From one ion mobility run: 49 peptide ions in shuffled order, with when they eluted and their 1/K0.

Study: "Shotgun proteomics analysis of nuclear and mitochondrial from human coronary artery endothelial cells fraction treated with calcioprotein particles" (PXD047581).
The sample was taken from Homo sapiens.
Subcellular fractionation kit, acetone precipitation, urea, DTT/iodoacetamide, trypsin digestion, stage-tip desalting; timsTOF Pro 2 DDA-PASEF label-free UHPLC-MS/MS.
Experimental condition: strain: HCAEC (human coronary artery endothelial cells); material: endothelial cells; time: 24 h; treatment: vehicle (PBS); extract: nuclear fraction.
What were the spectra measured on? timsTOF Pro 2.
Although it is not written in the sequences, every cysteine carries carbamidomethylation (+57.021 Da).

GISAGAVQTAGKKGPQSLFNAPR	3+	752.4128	23.6	1.052
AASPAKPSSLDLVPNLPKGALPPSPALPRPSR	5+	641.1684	39.2	0.974
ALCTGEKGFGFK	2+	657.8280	18.3	0.976
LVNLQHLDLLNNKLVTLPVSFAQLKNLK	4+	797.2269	50.3	1.055
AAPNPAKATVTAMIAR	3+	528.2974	23.5	0.849
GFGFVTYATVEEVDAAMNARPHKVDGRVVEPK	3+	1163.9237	41.3	1.177
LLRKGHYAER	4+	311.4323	7.0	0.681
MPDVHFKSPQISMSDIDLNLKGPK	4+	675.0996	39.4	0.964
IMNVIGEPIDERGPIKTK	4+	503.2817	26.8	0.805
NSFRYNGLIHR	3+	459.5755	14.9	0.733
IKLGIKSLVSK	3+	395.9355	20.8	0.746
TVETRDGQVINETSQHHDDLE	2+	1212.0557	14.4	1.278
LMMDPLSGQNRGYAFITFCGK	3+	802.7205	44.6	0.939
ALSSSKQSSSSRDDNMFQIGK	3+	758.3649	15.8	0.982
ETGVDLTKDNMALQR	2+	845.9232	22.5	1.102
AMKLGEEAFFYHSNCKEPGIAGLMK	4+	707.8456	36.0	0.889
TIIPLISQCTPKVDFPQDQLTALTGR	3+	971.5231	49.0	1.030
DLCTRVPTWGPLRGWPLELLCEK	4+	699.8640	50.9	0.921
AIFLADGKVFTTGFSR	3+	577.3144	39.5	0.870
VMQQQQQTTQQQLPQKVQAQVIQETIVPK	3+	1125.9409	34.6	1.107
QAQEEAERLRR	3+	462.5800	7.8	0.737
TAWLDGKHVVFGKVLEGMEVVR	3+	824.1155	42.2	1.084
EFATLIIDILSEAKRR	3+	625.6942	50.9	0.877
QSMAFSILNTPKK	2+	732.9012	27.4	1.020
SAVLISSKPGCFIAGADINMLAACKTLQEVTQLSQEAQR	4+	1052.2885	51.0	1.250
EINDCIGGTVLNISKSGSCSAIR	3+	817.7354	33.9	1.031
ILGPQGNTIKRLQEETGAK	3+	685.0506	22.3	0.940
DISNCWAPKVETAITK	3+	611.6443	32.1	0.822
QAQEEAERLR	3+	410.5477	8.3	0.722
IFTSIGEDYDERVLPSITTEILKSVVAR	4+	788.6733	51.7	1.044
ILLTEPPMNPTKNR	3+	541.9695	24.7	0.844
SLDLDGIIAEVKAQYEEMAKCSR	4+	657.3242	51.4	0.921
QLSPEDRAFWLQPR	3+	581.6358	32.1	0.837
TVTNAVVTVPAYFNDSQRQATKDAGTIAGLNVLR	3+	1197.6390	44.0	1.251
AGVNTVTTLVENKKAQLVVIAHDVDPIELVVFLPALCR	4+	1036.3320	52.3	1.168
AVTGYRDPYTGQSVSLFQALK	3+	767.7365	39.6	1.022
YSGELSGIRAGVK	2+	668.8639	16.0	0.994
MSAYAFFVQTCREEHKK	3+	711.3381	23.3	0.947
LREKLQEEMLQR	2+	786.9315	14.6	1.065
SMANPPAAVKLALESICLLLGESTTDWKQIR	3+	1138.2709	54.5	1.337
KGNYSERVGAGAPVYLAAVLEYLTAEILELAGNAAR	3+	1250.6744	54.7	1.144
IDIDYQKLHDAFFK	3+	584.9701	38.8	0.830
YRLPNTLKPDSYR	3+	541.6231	18.8	0.863
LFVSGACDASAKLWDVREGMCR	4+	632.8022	35.6	0.892
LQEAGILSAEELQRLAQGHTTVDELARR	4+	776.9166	40.6	1.014
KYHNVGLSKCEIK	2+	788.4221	8.5	1.040
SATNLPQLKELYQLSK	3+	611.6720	36.5	0.830
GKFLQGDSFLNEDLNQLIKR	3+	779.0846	42.6	1.000
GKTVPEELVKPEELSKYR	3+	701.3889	22.4	0.954